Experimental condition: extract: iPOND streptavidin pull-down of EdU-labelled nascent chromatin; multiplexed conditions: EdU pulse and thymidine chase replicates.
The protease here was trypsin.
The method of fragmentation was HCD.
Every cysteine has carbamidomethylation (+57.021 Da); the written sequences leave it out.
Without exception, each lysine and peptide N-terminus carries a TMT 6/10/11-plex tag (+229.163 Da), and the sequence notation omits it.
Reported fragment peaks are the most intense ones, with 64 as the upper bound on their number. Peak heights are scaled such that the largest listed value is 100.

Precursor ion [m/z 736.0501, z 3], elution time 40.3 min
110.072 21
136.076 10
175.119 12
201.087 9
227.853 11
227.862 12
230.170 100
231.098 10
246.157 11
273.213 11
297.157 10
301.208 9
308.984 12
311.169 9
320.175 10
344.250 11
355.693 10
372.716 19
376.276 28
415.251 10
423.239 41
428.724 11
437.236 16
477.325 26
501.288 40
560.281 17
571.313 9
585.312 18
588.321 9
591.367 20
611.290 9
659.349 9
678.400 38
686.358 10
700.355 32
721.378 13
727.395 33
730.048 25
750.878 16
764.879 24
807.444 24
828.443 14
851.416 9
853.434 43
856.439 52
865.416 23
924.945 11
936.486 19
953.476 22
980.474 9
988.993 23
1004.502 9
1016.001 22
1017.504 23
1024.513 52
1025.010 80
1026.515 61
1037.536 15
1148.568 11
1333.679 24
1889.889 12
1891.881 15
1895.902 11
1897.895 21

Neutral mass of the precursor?
The neutral mass is 2205.128 Da, from (m/z − 1.00728) × 3.

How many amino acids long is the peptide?
Number of residues: 16.

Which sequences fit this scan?
AAESREPAQTEESNTK (99%)

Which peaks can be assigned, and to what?
376.28 y1, 477.33 y2, 591.37 y3, 678.40 y4, 807.44 y5, 936.49 y6, 1037.54 y7, 1333.68 y10, 853.43 y13++, 953.48 y15++, 301.21 b1, 501.29 b3, 588.32 b4, 372.72 b5++, 437.24 b6++, 585.31 b9++, 700.36 b11++, 764.88 b12++, 865.42 b14++, 1148.57 y8-NH3, 727.40 b5-NH3, 856.44 b6-NH3, 428.72 b6-NH3++, 273.21 a1, 344.25 a2, 730.05 precursor-H2O+++, 201.09 AE internal, 231.10 TE internal, 297.16 PAQ internal, 230.17 cleaved tag

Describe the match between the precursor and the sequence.
Using the theoretical m/z of 736.0499, one obtains an error of +0.3 ppm.

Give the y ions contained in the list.
y1, y2, y3, y4, y5, y6, y7, y10, y13 and y15.

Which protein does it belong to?
SD17909p (Cnx99A, Q86P47), residues 653 to 668.